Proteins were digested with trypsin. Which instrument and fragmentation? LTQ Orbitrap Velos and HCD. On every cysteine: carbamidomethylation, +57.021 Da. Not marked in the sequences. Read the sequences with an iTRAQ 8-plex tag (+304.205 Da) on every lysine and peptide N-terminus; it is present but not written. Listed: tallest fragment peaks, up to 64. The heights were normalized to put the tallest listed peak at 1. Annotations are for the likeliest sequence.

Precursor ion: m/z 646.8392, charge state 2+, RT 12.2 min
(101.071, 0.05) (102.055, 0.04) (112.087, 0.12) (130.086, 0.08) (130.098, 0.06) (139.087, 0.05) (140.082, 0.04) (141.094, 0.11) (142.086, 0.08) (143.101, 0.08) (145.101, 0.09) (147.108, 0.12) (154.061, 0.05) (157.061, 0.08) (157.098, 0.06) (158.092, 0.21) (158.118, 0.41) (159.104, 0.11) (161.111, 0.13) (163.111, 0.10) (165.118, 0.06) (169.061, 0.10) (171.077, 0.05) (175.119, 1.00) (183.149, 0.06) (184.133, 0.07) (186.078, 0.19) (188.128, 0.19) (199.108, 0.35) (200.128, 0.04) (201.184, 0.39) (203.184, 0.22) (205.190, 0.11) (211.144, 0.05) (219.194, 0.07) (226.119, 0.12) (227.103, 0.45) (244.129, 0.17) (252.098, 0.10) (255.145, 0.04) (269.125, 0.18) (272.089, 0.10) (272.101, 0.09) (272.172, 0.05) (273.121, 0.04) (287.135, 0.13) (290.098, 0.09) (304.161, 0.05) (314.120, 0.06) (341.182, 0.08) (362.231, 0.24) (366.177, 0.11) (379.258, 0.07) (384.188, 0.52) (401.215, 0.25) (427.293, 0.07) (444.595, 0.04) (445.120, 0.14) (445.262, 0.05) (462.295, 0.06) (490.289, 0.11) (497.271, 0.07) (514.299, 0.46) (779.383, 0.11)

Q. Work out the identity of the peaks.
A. 175.12 is y1, 384.19 is y3-NH3, 514.30 is y4, 401.22 is y3, 362.23 is b1, 158.09 is y1-NH3, 287.14 is y2-NH3, 112.09 is imm R-NH3, 779.38 is b5, 490.29 is b2, 272.09 is int(SSD-H2O), 290.10 is int(SSD), 497.27 is y4-NH3, 462.30 is a2, 101.07 is imm Q, 304.16 is y2, 102.06 is imm E

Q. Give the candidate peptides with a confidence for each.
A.
1. GQSSDLPER (confident, 99%)

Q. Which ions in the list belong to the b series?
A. b1, b2 and b5.

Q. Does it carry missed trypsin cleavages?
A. Zero missed sites.